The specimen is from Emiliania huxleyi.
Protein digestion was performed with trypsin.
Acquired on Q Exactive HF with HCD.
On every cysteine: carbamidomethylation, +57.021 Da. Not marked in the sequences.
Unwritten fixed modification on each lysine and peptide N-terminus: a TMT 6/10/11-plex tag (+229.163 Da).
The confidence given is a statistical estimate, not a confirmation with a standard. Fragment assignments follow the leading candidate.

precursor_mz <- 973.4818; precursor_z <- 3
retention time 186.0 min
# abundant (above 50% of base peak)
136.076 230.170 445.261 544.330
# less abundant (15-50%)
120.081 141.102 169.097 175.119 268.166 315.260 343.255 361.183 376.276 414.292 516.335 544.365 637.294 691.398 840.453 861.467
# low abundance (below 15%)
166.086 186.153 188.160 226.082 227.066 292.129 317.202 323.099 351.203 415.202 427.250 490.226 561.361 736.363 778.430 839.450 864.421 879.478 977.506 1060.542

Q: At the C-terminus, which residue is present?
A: R = arginine.

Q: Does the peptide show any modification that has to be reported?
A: Modified: yes (oxidation on M15).

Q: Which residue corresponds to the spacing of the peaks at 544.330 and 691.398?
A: Delta = 147.068; match: phenylalanine (F) (residue mass 147.068).

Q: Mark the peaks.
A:
230.17 whole tag
136.08 immonium Y
544.33 b3
445.26 b2
175.12 y1
169.10 internal PA
120.08 immonium F
361.18 y3
637.29 y5
691.40 b4
141.10 internal PA-28
516.34 a3
861.47 b6-18
268.17 internal PAV
317.20 b1
292.13 internal YQ
977.51 y8
778.43 b5
415.20 internal PAVM[Oxidation]
490.23 y4
736.36 y6
1060.54 y9-64
879.48 b6
864.42 y7
427.25 b2-18

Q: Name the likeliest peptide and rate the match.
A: SQVFSTYQDNQPAVM[Oxidation]IQVFEGER
Conf.: secure, 99%
Next best: none

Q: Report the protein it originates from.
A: Heat shock protein 70 (EMIHUDRAFT_442092, R1F8P6), residues 444 to 466.

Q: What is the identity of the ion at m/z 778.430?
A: The peak at m/z 778.430 is assigned to b5, which represents the first 5 residues (SQVFS), charge 1+.